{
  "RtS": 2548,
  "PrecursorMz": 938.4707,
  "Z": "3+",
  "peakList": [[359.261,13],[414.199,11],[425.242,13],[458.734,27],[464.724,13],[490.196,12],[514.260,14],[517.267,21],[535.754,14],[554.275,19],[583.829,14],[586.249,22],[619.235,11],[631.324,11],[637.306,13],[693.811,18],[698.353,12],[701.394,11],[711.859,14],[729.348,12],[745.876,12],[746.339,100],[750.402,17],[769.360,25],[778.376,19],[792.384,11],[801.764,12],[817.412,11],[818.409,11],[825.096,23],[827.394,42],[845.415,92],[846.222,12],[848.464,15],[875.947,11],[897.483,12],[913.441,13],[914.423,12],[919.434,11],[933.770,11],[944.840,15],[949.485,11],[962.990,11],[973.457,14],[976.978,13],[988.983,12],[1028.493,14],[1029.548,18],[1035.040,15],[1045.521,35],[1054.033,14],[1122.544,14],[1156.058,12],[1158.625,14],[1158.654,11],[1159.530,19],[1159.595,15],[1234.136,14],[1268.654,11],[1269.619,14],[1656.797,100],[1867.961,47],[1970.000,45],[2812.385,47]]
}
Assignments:
414.20 → y9-H2O^2
458.73 → y10^2
490.20 → b4
517.27 → y5
586.25 → b5-NH3
631.32 → y7
729.35 → y15^2
746.34 → y8
769.36 → y16-NH3^2
817.41 → a7
818.41 → a7 13C
827.39 → b7-H2O
845.42 → b7
875.95 → y18-H2O^2
1028.49 → b9-NH3
1045.52 → b9
1158.63 → b10
1159.53 → y12
1268.65 → y25^2
1867.96 → y19
Putative IDs:
#1 YNPDIEITVITPAQVDQAVN(deam)GGAGVDR | 90%
PTMs: deamidation on N20 | Theoretical neutral mass: 2812.3879 Da | Share of listed intensity explained: 42% | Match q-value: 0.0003 | Species: Caulobacter vibrioides | Observed mass: 2812.390 Da | Residues whose order the peaks leave open: Y1-N2, P3-D4, I5-I7, T11-P12, A13-V15, D16-Q17, A18-V19, A23-R27

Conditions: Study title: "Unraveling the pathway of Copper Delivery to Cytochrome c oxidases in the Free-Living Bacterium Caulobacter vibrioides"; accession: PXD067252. The sample material stems from Caulobacter vibrioides NA1000. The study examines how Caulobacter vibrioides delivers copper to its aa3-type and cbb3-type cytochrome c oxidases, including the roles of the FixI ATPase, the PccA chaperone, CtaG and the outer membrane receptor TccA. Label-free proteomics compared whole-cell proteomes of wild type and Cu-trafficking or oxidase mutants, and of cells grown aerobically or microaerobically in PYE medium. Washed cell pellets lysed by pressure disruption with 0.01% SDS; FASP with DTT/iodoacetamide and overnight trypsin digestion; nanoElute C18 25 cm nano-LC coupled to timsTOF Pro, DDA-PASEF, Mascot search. Sample conditions: strain: NA1000; material: whole cells. Proteins were digested with trypsin. Measurements were performed with timsTOF Pro as the instrument.